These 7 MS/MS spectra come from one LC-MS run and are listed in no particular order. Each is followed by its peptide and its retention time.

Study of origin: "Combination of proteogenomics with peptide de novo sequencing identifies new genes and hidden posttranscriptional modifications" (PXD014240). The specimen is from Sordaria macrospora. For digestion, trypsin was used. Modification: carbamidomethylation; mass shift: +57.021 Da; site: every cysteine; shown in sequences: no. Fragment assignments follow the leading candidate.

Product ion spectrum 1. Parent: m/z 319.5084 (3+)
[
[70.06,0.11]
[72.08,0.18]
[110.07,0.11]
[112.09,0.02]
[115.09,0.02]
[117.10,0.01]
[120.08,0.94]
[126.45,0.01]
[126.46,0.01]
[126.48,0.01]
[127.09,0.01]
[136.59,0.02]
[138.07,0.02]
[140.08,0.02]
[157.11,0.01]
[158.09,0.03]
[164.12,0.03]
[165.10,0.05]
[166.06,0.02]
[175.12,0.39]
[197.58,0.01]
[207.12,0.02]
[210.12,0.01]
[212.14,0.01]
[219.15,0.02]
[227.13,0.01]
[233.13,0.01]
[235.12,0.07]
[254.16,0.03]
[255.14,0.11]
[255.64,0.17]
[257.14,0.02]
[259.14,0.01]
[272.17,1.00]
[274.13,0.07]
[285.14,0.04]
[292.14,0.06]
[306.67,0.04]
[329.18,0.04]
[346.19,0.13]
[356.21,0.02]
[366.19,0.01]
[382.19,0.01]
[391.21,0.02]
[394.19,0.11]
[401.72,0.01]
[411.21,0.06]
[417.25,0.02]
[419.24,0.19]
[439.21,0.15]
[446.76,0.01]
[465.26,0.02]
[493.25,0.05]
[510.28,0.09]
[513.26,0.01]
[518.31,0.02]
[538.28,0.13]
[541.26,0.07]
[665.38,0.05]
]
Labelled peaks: 272.17 [y(2)] | 120.08 [immonium F] | 175.12 [y(1)] | 419.24 [y(3)] | 72.08 [immonium V] | 439.21 [b(4)] | 538.28 [b(5)] | 70.06 [immonium P] | 110.07 [immonium H] | 255.14 [y(2)-NH3] | 510.28 [a(5)] | 235.12 [PH internal] | 274.13 [b(3)-H2O] | 292.14 [b(3)] | 411.21 [a(4)] | 665.38 [y(5)] | 285.14 [HF internal] | 254.16 [y(2)-H2O] | 158.09 [y(1)-NH3] | 136.59 [y(2)²⁺] | 112.09 [immonium R-NH3] | 518.31 [y(4)] | 207.12 [PH-CO internal] | 257.14 [HF-CO internal] | 157.11 [y(1)-H2O] | 382.19 [PHF internal] | 401.72 [y(6)²⁺] | 127.09 [a(2)] | 210.12 [y(3)²⁺]
Possible identities:
#1 GPHFVFPR [0.99]
Elution time: 32.1 minutes

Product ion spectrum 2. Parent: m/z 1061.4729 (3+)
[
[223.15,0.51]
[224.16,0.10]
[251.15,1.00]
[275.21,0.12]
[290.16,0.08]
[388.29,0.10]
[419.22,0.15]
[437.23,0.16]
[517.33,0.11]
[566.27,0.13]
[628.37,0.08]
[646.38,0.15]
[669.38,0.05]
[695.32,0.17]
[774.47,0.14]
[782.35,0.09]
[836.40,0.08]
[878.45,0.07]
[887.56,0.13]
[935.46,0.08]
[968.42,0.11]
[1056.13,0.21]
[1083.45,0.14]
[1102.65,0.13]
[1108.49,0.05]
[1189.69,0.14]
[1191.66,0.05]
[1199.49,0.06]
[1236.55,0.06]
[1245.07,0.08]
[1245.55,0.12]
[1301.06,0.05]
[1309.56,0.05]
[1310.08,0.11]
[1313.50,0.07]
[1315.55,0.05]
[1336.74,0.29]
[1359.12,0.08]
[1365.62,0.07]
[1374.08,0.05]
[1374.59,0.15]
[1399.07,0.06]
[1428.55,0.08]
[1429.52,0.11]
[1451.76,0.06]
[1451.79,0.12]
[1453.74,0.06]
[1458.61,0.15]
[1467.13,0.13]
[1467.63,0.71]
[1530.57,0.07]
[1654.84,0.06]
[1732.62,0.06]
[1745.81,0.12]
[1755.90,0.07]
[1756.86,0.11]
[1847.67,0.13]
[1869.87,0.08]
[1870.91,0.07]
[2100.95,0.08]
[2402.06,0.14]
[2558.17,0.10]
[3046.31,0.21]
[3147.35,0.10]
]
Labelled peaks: 251.15 [b(2)] | 1336.74 [y(11)] | 695.32 [b(5)] | 437.23 [b(3)] | 646.38 [y(5)] | 419.22 [b(3)-H2O] | 1189.69 [y(10)] | 774.47 [y(6)] | 1083.45 [b(8)] | 887.56 [y(7)] | 566.27 [b(4)] | 1102.65 [y(9)] | 275.21 [y(2)] | 517.33 [y(4)] | 968.42 [b(7)] | 388.29 [y(3)] | 782.35 [b(6)] | 1428.55 [b(11)] | 935.46 [y(16)²⁺] | 628.37 [y(5)-H2O] | 1313.50 [b(10)] | 1451.76 [y(12)]
Possible identities:
#1 HLWEESWDDDDTSDDFSSQLKEELKK [0.99]
Elution time: 60.9 minutes

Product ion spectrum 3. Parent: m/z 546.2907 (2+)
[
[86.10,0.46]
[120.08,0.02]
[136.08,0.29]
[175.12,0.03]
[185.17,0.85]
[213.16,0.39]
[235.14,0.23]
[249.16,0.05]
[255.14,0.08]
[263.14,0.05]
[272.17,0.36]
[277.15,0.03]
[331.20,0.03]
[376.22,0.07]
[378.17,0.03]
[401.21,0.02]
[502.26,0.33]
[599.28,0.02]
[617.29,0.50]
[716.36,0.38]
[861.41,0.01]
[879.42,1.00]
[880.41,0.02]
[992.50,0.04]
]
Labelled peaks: 879.42 [y(7)] | 185.17 [a(2)] | 617.29 [y(5)] | 86.10 [immonium L/I] | 213.16 [b(2)] | 716.36 [y(6)] | 272.17 [y(2)] | 502.26 [y(4)] | 136.08 [immonium Y] | 235.14 [YV-CO internal] | 255.14 [y(2)-NH3] | 376.22 [b(3)] | 263.14 [YV internal] | 249.16 [IY-CO internal] | 992.50 [y(8)] | 277.15 [IY internal] | 175.12 [y(1)] | 378.17 [YVD internal] | 401.21 [y(3)] | 599.28 [y(5)-H2O] | 861.41 [y(7)-H2O]
Possible identities:
#1 VIYVDTEPR [0.99]
Elution time: 29.5 minutes

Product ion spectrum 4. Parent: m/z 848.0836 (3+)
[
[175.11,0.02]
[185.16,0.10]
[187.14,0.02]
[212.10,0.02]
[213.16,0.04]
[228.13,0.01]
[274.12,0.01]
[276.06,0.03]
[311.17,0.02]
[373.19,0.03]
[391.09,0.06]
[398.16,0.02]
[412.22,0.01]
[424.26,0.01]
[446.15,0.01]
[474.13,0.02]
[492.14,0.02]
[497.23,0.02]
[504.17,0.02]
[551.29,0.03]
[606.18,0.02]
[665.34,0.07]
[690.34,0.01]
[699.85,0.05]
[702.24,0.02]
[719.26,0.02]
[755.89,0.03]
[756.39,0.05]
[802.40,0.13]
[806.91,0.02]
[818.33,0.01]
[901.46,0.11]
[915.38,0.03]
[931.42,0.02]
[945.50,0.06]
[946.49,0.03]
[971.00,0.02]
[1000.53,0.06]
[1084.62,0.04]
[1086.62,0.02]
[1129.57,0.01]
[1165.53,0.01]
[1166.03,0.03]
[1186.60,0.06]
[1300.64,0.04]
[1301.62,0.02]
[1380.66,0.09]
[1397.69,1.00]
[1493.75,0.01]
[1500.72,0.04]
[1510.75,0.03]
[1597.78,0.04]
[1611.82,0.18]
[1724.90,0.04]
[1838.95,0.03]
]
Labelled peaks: 1397.69 [y(13)] | 1611.82 [y(15)] | 802.40 [y(7)] | 901.46 [y(8)] | 185.16 [a(2)] | 1380.66 [y(13)-NH3] | 665.34 [y(6)] | 1000.53 [y(9)] | 391.09 [CDD internal] | 1186.60 [y(11)] | 213.16 [b(2)] | 1300.64 [y(12)] | 1724.90 [y(16)] | 276.06 [CD internal] | 1166.03 [y(21)²⁺ M+1] | 1838.95 [y(17)] | 373.19 [b(3)] | 551.29 [y(5)] | 755.89 [y(14)²⁺] | 398.16 [PNGE internal] | 497.23 [PNGEV internal] | 931.42 [b(8)] | 212.10 [PN internal] | 504.17 [LCDD internal] | 492.14 [CDDT internal] | 690.34 [y(13)-H2O²⁺] | 1493.75 [y(14)-NH3] | 1165.53 [y(21)²⁺] | 274.12 [LC internal] | 1129.57 [y(10)] | 228.13 [NI internal] | 446.15 [DDTN internal] | 818.33 [b(7)]
Possible identities:
#1 VLCDDTNITLPNGEVVHNGTAFR [0.99]
Elution time: 57.8 minutes

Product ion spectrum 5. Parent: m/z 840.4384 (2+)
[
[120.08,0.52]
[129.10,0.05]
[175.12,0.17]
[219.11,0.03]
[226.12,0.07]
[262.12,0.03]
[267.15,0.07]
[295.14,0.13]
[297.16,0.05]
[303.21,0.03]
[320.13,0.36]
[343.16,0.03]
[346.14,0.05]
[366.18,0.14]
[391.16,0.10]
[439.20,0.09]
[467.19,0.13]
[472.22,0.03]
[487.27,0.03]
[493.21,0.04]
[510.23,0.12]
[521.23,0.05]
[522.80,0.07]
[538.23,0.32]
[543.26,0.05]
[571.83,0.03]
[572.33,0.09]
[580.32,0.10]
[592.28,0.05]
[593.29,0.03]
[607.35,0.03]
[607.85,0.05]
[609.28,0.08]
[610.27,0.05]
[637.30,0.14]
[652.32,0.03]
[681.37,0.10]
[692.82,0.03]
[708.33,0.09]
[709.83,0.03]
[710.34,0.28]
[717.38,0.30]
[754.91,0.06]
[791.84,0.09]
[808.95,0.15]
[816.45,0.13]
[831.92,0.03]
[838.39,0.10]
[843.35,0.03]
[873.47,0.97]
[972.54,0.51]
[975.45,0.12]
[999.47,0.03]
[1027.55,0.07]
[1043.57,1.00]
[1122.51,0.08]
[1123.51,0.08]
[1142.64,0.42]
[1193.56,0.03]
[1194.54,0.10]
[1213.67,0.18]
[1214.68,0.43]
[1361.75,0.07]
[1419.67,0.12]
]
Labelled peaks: 1043.57 [y(9)] | 873.47 [y(7)] | 972.54 [y(8)] | 1142.64 [y(10)] | 320.13 [b(3)] | 538.23 [b(5)] | 717.38 [y(5)] | 1213.67 [y(11)] | 175.12 [y(1)] | 637.30 [b(6)] | 366.18 [FFA internal] | 295.14 [FF internal] | 467.19 [b(4)] | 816.45 [y(6)] | 510.23 [a(5)] | 580.32 [y(4)] | 708.33 [b(7)] | 439.20 [a(4)] | 267.15 [FF-CO internal] | 543.26 [HNYK internal] | 607.35 [y(11)²⁺] | 831.92 [prec-NH3²⁺] | 219.11 [FA internal] | 303.21 [y(2)] | 571.83 [y(10)²⁺]
Possible identities:
#1 GDFFAVAVGVHNYKR [0.99]
Elution time: 43.4 minutes

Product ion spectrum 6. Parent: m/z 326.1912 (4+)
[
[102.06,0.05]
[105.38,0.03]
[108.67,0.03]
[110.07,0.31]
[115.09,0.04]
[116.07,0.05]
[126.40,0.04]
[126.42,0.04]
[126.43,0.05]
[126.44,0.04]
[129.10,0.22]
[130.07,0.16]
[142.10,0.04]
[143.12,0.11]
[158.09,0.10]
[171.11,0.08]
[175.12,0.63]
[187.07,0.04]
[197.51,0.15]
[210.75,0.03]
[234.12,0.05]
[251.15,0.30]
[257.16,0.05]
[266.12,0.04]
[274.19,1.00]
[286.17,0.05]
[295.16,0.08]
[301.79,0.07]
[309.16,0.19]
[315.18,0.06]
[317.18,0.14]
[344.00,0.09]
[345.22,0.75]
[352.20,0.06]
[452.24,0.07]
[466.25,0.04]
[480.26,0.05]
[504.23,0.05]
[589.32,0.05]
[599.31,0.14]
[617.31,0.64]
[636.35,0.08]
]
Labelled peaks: 274.19 [y(2)] | 345.22 [y(3)] | 617.31 [b(6)] | 175.12 [y(1)] | 110.07 [immonium H] | 251.15 [b(2)] | 309.16 [b(6)²⁺] | 599.31 [b(6)-H2O] | 143.12 [LG-CO internal] | 158.09 [y(1)-NH3] | 171.11 [LG internal] | 352.20 [b(3)] | 589.32 [a(6)] | 480.26 [b(5)] | 257.16 [y(2)-NH3] | 266.12 [AGH internal]
Possible identities:
#1 LHTAGHVLGAAVR [0.99]
Elution time: 12.7 minutes

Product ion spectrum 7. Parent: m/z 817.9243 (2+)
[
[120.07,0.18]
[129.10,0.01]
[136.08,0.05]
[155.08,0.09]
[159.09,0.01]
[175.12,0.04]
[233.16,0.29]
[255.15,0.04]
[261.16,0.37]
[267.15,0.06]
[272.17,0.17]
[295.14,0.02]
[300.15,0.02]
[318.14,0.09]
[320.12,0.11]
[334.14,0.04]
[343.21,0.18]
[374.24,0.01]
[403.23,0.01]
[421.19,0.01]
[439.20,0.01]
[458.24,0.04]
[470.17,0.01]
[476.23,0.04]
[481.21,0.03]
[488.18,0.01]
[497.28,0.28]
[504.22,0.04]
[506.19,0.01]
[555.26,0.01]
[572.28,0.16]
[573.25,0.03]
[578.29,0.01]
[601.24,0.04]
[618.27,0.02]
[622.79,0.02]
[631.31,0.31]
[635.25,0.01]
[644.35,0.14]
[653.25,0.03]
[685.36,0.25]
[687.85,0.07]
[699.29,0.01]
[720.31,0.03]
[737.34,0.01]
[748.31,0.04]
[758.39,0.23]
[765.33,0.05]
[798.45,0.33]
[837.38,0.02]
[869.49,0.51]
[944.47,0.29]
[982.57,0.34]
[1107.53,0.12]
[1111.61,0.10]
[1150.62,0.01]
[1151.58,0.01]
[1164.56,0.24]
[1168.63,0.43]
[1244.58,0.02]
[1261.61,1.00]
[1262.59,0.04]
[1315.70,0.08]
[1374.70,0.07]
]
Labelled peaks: 1261.61 [y(10)] | 261.16 [b(2)] | 631.31 [y(10)²⁺] | 233.16 [a(2)] | 944.47 [y(7)] | 497.28 [y(4)] | 1164.56 [y(9)] | 758.39 [y(6)] | 272.17 [y(2)] | 644.35 [y(5)] | 1107.53 [y(8)] | 318.14 [PGY internal] | 155.08 [PG internal] | 687.85 [y(11)²⁺] | 1374.70 [y(11)] | 136.08 [immonium Y] | 765.33 [PGYWNF internal] | 255.15 [y(2)-NH3] | 504.22 [PGYW internal] | 175.12 [y(1)] | 1244.58 [y(10)-NH3] | 618.27 [PGYWN internal] | 622.79 [y(10)-NH3²⁺] | 374.24 [b(3)] | 159.09 [immonium W]
Possible identities:
#1 FLLPGYWNFPQPR [0.99]
Further peaks fit a co-eluting peptide: GDFFGELALLNDAPR (2+), giving 320.12 [b(3)] | 343.21 [y(3)] | 458.24 [y(4)] | 572.28 [y(5)] | 653.25 [b(6)] | 685.36 [y(6)] | 798.45 [y(7)] | 837.38 [b(8)] | 869.49 [y(8)] | 982.57 [y(9)] | 1111.61 [y(10)] | 1168.63 [y(11)] | 1315.70 [y(12)]
Elution time: 89.4 minutes